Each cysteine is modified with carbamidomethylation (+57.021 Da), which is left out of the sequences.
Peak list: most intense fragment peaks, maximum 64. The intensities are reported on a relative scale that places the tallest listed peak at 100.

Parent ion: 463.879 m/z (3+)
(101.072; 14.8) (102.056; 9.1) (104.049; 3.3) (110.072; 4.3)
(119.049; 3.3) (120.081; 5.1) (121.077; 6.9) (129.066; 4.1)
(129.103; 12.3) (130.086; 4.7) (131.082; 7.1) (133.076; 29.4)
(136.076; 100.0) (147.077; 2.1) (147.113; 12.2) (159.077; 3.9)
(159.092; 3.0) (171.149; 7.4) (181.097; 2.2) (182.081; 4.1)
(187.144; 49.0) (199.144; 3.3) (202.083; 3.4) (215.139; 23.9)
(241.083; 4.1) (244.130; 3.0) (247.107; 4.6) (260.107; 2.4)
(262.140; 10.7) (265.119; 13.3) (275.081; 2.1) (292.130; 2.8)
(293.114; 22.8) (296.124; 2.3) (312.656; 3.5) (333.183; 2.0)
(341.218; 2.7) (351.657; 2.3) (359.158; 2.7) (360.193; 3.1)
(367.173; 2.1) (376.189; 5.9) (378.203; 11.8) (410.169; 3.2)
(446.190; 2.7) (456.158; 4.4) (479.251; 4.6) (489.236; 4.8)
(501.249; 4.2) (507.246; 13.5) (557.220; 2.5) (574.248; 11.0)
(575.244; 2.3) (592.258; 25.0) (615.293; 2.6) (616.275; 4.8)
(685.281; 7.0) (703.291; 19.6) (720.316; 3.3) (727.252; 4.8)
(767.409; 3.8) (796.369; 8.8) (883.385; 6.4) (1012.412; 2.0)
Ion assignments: 147.113 (y1 +K); 262.140 (y2 +D); 592.258 (y5 +ESN); 720.316 (y6 +Q); 883.385 (y7 +Y); 215.139 (b2 +TI); 378.203 (b3 +Y); 507.246 (b4 +E); 129.103 (y1-H2O); 130.086 (y1-NH3); 244.130 (y2-H2O); 359.158 (y3-NH3); 446.190 (y4-NH3); 574.248 (y5-H2O); 703.291 (y6-NH3); 351.657 (y6-H2O(2+)); 360.193 (b3-H2O); 489.236 (b4-H2O); 187.144 (a2); 479.251 (a4); 202.083 (int(SN)); 265.119 (int(YE-CO)); 292.130 (int(YQ)); 293.114 (int(YE)); 101.072 (Q immonium); 102.056 (E immonium); 136.076 (Y immonium)
Best hit: TIYEYQESNDK, confident, 99%
Modifications: none
Chemical formula: C60H88N14O24
Matched intensity: 70%
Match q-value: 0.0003
Species: Saccharomyces cerevisiae
Neutral mass: 1388.615 Da
Stretches of unproven order: T1-I2, E7-N9

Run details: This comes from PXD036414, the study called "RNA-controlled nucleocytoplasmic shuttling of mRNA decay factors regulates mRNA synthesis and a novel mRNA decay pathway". The sample was obtained from Saccharomyces cerevisiae. Experimental condition: treatment: anti-FLAG pull-down (bait Xrn1-FLAG); extract: SDS-PAGE in-gel tryptic digest. enzyme=trypsin. Instrument and fragmentation method: Q Exactive, HCD.